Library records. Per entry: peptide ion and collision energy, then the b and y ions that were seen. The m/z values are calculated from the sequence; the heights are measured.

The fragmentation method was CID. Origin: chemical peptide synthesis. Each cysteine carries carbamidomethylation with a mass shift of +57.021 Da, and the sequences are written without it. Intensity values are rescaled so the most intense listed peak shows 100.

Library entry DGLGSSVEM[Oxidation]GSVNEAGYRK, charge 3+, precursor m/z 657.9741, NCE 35
-----
1449.616,1 <b15>
1378.579,1 <b14>
1356.621,1 <y12>
1249.536,1 <b13>
1227.579,1 <y11>
1135.494,1 <b12>
1080.543,1 <y10>
1036.425,1 <b11>
1023.522,1 <y9>
949.393,1 <b10>
936.490,1 <y8>
928.944,1 <y18++>
913.405,1 <b18++>
900.433,2 <y17++>
892.372,1 <b9>
843.891,100 <y16++>
837.421,1 <y7>
815.380,21 <y15++>
771.865,21 <y14++>
745.336,1 <b8>
728.348,9 <y13++>
723.378,1 <y6>
678.814,11 <y12++>
616.294,1 <b7>
614.293,3 <y11++>
540.775,1 <y10++>
523.299,1 <y4>
517.225,1 <b6>
512.265,1 <y9++>
468.749,1 <y8++>
466.277,1 <y3>
430.193,2 <b5>
419.214,1 <y7++>
362.193,1 <y6++>
343.161,2 <b4>
303.214,1 <y2>
297.672,1 <y5++>
286.140,4 <b3>
262.153,1 <y4++>
-----

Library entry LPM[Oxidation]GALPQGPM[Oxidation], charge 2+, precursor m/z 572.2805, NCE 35
-----
1030.470,1 <y10>
978.508,5 <b10>
881.455,9 <b9>
824.433,20 <b8>
786.381,1 <y8>
729.360,3 <y7>
696.375,1 <b7>
658.323,30 <y6>
599.322,80 <b6>
545.239,100 <y5>
486.238,26 <b5>
448.186,1 <y4>
415.201,3 <b4>
358.180,1 <b3>
320.127,17 <y3>
263.106,8 <y2>
211.144,1 <b2>
166.053,3 <y1>
-----

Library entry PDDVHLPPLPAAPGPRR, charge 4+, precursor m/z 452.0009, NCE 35
-----
984.515,1 <b9>
871.431,1 <b8>
774.378,1 <b7>
739.441,1 <y14++>
724.421,1 <y7>
689.362,1 <b14++>
677.325,19 <b6>
653.384,1 <y6>
621.378,1 <y12++>
612.325,1 <b12++>
582.347,1 <y5>
576.806,1 <b11++>
569.981,3 <y16+++>
564.835,33 <y11++>
544.295,1 <b16+++>
541.287,1 <b10++>
531.639,2 <y15+++>
516.309,11 <y10++>
493.297,7 <y14+++>
492.761,4 <b9++>
485.294,1 <y4>
467.783,1 <y9++>
460.274,1 <y13+++>
436.219,1 <b8++>
428.273,1 <y3>
427.182,1 <b4>
414.587,2 <y12+++>
411.241,17 <y8++>
387.693,4 <b7++>
376.893,100 <y11+++>
362.714,1 <y7++>
344.542,1 <y10+++>
339.166,11 <b6++>
331.220,1 <y2>
328.114,2 <b3>
327.196,1 <y6++>
312.191,1 <y9+++>
291.677,1 <y5++>
282.624,5 <b5++>
274.496,3 <y8+++>
243.151,1 <y4++>
242.145,1 <y7+++>
218.466,1 <y6+++>
213.087,1 <b2>
194.787,1 <y5+++>
175.119,1 <y1>
166.114,1 <y2++>
143.429,1 <y3+++>
-----

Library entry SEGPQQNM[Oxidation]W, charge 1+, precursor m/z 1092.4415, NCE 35
-----
1005.409,1 <y8>
888.352,24 <b8>
876.367,100 <y7>
819.345,26 <y6>
741.316,8 <b7>
722.293,2 <y5>
627.273,11 <b6>
594.234,6 <y4>
499.215,2 <b5>
466.175,3 <y3>
371.156,1 <b4>
352.133,1 <y2>
-----

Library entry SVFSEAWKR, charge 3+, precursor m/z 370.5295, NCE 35
-----
807.367,1 <b7>
776.405,1 <y6>
689.373,1 <y5>
621.288,1 <b6>
560.330,1 <y4>
550.251,1 <b5>
511.775,1 <y8++>
489.293,1 <y3>
462.240,100 <y7++>
421.208,1 <b4>
388.706,2 <y6++>
345.190,1 <y5++>
334.176,1 <b3>
303.214,1 <y2>
280.669,1 <y4++>
245.150,1 <y3++>
187.108,10 <b2>
175.119,1 <y1>
152.111,1 <y2++>
-----